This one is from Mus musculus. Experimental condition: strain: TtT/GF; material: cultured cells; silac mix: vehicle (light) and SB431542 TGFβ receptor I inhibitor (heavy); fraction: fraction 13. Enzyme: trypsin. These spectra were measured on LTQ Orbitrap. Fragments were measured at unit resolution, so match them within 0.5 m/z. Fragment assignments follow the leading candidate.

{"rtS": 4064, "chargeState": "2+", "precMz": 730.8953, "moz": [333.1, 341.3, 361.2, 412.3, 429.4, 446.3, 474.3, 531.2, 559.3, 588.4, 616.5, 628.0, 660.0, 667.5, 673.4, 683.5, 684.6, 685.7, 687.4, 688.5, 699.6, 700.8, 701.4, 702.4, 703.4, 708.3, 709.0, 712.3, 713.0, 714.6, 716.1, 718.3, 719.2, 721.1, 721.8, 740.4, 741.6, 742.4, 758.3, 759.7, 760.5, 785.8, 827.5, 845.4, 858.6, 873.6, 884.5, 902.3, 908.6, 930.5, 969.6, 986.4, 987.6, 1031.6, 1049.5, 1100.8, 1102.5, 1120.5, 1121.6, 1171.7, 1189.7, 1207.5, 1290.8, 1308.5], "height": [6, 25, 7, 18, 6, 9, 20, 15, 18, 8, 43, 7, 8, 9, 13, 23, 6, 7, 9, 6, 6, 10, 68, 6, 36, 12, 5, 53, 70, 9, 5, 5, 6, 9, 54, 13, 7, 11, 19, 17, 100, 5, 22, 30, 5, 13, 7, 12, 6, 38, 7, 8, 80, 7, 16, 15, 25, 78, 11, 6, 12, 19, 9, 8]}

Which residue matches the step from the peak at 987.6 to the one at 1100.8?
A difference of 113.2 is observed; it matches leucine or isoleucine (L/I), residue mass 113.1.

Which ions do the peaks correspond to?
a4 at 333.1, y3 at 341.3, b4 at 361.2, y4 at 412.3, a5 at 446.3, b5 at 474.3, b6 at 531.2, y5 at 559.3, b7 at 588.4, y6 at 616.5, y14^2 at 660.0, b8-H2O at 683.5, b8-H2O+i at 684.6, b8 at 701.4, b8+i at 702.4, y7 at 703.4, precursor-H2O^2 at 721.8, b9-H2O at 740.4, y8-H2O at 742.4, b9 at 758.3, y8 at 760.5, b10-H2O at 827.5, b10 at 845.4, y9 at 873.6, b11-H2O at 884.5, b11 at 902.3, y10 at 930.5, y11-H2O at 969.6, y11 at 987.6, b12-H2O at 1031.6, b12 at 1049.5, y12 at 1100.8, b13-H2O at 1102.5, b13 at 1120.5, b13+i at 1121.6, y13 at 1171.7, b14-H2O at 1189.7, b14 at 1207.5, b15-H2O at 1290.8, b15 at 1308.5

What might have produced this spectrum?
AAFALGGLGSGFASTK(+6.02)
Probability: 99%
Runners-up: -

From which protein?
Multifunctional protein CAD (Cad, B2RQC6), residues 556 to 571.